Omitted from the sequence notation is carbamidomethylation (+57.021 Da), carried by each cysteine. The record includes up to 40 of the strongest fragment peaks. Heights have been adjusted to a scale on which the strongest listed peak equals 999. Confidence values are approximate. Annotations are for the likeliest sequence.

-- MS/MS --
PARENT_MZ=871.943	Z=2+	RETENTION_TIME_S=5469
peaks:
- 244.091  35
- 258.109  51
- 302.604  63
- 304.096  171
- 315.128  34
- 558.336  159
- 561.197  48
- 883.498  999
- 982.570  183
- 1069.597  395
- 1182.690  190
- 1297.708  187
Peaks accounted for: 558.336 is y5, 883.498 is y8, 982.570 is y9, 1069.597 is y10, 1182.690 is y11, 1297.708 is y12, 304.096 is b3, 561.197 is b6, 244.091 is int(GDA), 258.109 is int(DAA), 315.128 is int(GDAA)
Sequence: MGDAADLSVPLDVQVGR [highly likely]
PTMs: none
Elemental formula: C73H123N21O26S
Bonds covered: 7 of 16
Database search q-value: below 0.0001
Protein match: DNA polymerase I (polA, A0A4Y4B5C0)
Neutral mass: 1741.871 Da
Order not shown by the fragments: M1-D3, P10-D12, V13-R17

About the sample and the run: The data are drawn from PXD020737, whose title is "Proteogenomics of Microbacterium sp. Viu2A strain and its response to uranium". Source species: Microbacterium sp. Conditions of this sample: strain: Viu2A. Digestion: trypsin. For these measurements the instrument was Q Exactive HF.